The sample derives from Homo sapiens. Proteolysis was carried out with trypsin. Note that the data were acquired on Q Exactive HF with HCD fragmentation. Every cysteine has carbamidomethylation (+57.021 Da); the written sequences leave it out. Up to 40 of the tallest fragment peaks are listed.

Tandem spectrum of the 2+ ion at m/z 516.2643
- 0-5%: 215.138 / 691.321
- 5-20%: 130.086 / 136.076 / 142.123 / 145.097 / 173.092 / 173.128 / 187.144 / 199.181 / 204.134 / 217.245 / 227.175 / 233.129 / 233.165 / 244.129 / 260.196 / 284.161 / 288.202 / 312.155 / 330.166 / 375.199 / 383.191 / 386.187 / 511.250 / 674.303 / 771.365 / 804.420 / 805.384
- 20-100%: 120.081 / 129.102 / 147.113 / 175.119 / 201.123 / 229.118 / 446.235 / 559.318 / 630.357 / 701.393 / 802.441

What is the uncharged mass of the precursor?
(m/z − 1.00728) × 2 = 1030.514 Da.

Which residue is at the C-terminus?
That is lysine (K).

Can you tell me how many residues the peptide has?
8 residues long.

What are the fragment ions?
120.081 → imm(F)
129.102 → y1-H2O
130.086 → y1-NH3
136.076 → imm(Y)
147.113 → y1
233.165 → a2
386.187 → y6++
511.250 → y4
771.365 → y6

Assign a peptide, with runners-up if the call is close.
LFPYSNYK
Confidence: firm
Other possibilities: nothing close
Apparently also in the isolation window: DITAALAAER [z=2] - y1 175.119, b2 229.118, b3 330.166, y3 375.199, y4 446.235, y5 559.318, y6 630.357, y7 701.393, y8 802.441